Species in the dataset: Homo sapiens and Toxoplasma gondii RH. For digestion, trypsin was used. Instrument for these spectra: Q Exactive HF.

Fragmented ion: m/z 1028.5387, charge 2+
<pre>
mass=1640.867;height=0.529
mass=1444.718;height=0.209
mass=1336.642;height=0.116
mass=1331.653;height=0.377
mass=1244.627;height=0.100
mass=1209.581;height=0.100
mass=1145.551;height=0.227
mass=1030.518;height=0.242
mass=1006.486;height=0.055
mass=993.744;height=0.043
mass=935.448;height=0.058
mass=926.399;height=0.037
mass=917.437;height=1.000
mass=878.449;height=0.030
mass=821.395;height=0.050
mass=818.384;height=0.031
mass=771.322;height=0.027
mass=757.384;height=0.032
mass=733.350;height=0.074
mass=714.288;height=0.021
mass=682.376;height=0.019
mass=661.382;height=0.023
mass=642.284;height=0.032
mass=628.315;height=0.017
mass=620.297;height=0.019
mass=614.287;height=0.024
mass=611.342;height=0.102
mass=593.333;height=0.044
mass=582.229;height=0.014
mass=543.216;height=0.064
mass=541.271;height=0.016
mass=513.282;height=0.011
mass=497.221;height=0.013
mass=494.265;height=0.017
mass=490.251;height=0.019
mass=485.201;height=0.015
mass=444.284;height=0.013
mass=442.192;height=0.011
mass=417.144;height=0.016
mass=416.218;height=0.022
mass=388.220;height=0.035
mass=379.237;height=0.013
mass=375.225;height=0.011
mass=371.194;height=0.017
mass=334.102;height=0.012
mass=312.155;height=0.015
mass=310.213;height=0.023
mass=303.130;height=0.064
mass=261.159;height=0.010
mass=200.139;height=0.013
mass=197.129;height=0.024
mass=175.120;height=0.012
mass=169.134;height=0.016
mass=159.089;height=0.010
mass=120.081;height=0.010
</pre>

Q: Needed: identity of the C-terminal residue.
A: K, lysine.

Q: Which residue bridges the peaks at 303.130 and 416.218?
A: The residue mass of leucine or isoleucine (L/I) is 113.084, which matches the gap of 113.088.

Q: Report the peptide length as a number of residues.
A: Residue count: 19.

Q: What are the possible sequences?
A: TSNIPVLSVDIPSGWDVEK
Confidence: almost certain

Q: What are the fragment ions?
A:
| m/z | ion |
|---|---|
| 917.437 | y8 |
| 1640.867 | y15 |
| 1331.653 | y12 |
| 1030.518 | y9 |
| 1145.551 | y10 |
| 1444.718 | y13 |
| 611.342 | int(PVLSVD) |
| 1244.627 | y11 |
| 733.350 | y6 |
| 303.130 | b3 |
| 388.220 | a4 |
| 197.129 | int(PV) |
| 310.213 | int(IPV) |
| 416.218 | b4 |
| 490.251 | y4 |
| 169.134 | int(PV-CO) |
| 375.225 | y3 |

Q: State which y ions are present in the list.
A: y3, y4, y6, y8, y9, y10, y11, y12, y13 and y15.